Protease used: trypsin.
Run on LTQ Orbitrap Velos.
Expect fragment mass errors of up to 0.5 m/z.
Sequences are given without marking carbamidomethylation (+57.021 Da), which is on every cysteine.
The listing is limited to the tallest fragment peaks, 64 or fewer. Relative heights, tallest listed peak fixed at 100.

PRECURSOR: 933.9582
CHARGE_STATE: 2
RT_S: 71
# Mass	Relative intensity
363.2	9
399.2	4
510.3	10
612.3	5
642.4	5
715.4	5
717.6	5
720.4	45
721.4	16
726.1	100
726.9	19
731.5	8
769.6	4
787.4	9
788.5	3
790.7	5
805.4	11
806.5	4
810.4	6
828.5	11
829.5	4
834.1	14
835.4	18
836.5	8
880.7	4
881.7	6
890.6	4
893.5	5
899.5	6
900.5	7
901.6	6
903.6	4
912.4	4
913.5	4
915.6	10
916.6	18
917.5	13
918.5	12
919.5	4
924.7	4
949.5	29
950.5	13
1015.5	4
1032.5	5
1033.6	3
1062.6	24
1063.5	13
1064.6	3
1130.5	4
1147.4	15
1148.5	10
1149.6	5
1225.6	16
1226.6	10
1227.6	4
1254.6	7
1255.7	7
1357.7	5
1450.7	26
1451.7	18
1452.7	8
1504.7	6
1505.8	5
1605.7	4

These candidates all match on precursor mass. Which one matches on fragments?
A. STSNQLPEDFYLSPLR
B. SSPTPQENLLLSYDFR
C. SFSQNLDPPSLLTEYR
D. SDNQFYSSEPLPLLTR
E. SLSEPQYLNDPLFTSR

E, sequence SLSEPQYLNDPLFTSR. Matches among the b and y ions: 1 for A, 3 for B, 2 for C, 1 for D and 20 for E.

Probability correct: 0.99
Peak identities:
  363.2 y3
  399.2 b4-18
  510.3 y4
  642.4 b6
  720.4 y6
  721.4 y6 iso1
  726.1 y12^2+
  787.4 b7-18
  788.5 b7-18 iso1
  805.4 b7
  806.5 b7 iso1
  834.1 y14^2+
  835.4 y7
  836.5 y7 iso1
  900.5 b8-18
  918.5 b8
  919.5 b8 iso1
  949.5 y8
  950.5 y8 iso1
  1015.5 b9-17
  1032.5 b9
  1033.6 b9 iso1
  1062.6 y9
  1063.5 y9 iso1
  1130.5 b10-17
  1147.4 b10
  1148.5 b10 iso1
  1225.6 y10
  1226.6 y10 iso1
  1357.7 b12
  1450.7 y12
  1451.7 y12 iso1
  1504.7 b13
  1505.8 b13 iso1
  1605.7 b14